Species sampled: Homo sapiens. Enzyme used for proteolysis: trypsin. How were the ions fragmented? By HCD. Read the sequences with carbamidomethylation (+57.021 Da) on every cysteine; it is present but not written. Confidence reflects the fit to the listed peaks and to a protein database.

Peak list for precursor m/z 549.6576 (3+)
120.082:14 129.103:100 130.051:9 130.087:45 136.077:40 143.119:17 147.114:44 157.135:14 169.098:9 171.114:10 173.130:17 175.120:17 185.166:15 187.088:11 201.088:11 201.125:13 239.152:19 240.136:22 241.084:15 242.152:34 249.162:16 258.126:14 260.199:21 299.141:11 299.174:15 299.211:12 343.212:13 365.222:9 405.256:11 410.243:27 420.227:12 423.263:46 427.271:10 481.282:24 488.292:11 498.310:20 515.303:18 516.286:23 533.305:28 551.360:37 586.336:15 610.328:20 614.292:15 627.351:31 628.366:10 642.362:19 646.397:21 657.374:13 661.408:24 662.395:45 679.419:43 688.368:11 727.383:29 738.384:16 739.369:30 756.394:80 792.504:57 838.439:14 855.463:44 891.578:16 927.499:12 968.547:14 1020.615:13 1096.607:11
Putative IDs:
* KGIQAEEVLQKYLK (prob. 99%)
PTMs: none
Precursor error: +6.5 ppm
Share of listed intensity explained: 67%
Cleavages seen: 11 of 13
From protein: Guanylate-binding protein 5 (GBP5, Q96PP8)
Order not shown by the fragments: K1-I3
Identified fragments: 147.114 y1 +K; 260.199 y2 +L; 423.263 y3 +Y; 551.360 y4 +K; 679.419 y5 +Q; 792.504 y6 +L; 891.578 y7 +V; 1020.615 y8 +E; 299.211 b3 +KGI; 427.271 b4 +Q; 498.310 b5 +A; 627.351 b6 +E; 756.394 b7 +E; 855.463 b8 +V; 968.547 b9 +L; 1096.607 b10 +Q; 129.103 y1-H2O; 130.087 y1-NH3; 405.256 y3-H2O; 662.395 y5-NH3; 169.098 b2-NH3; 410.243 b4-NH3; 481.282 b5-NH3; 610.328 b6-NH3; 738.384 b7-H2O; 739.369 b7-NH3; 838.439 b8-NH3; 143.119 int GI-CO; 171.114 int GI; 201.088 int AE; 242.152 int IQ; 299.174 int GIQ; 420.227 int QKY; 136.077 imm Y